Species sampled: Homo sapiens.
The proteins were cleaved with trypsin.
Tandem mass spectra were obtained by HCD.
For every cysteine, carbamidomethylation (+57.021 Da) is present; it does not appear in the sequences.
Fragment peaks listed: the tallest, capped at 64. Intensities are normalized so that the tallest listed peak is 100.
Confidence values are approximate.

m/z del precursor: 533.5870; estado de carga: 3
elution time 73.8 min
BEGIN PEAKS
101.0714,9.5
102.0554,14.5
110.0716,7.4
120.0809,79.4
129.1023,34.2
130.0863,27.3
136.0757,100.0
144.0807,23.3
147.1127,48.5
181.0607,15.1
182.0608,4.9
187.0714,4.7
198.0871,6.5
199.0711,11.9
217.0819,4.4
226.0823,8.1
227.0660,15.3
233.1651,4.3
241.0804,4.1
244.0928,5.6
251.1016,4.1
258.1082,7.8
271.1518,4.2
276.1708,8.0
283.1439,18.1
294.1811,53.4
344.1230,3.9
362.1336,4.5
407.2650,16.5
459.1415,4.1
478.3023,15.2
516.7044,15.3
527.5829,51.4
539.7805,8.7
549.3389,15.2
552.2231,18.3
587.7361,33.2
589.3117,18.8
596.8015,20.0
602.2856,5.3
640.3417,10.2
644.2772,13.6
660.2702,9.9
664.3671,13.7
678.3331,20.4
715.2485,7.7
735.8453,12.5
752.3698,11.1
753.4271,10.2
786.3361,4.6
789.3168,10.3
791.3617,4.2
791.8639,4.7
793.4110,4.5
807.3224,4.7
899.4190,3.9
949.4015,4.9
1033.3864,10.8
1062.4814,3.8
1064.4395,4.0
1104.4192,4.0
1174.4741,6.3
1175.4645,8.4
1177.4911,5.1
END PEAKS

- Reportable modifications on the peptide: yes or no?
  No modification to report.

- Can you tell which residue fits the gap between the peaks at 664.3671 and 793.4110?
  The residue mass of glutamate (E) is 129.0426, which matches the gap of 129.0439.

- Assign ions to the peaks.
  101.0714 a1+
102.0554 immonium E
120.0809 immonium F
129.1023 y1-H2O+
130.0863 y1-NH3+
136.0757 immonium Y
147.1127 y1+
187.0714 int DA
226.0823 b2-H2O+
227.0660 b2-NH3+
244.0928 b2+
258.1082 int DAA
271.1518 int NR
276.1708 y2-H2O+
294.1811 y2+
407.2650 y3+
478.3023 y4+
516.7044 b8-H2O++
527.5829 precursor-H2O+++
539.7805 y9++
549.3389 y5+
552.2231 b9-H2O++
587.7361 b10-H2O++
596.8015 y10++
644.2772 b11-H2O++
660.2702 b5-NH3+
664.3671 y6+
678.3331 y11++
735.8453 y12++
789.3168 b6-NH3+
793.4110 y7+
1033.3864 b8-NH3+
1104.4192 b9-NH3+
1174.4741 b10-H2O+
1175.4645 b10-NH3+

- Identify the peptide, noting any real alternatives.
    QDYNREEDAALFK	0.99

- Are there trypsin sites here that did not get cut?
  1, after R5.

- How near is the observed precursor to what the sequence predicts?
  Using the theoretical m/z of 533.5864, one obtains an error of +1.2 ppm.

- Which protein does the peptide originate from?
  Interferon regulatory factor 4 (IRF4, Q15306), residues 60 to 72.

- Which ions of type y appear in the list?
  y1, y2, y3, y4, y5, y6, y7, y9, y10, y11 and y12.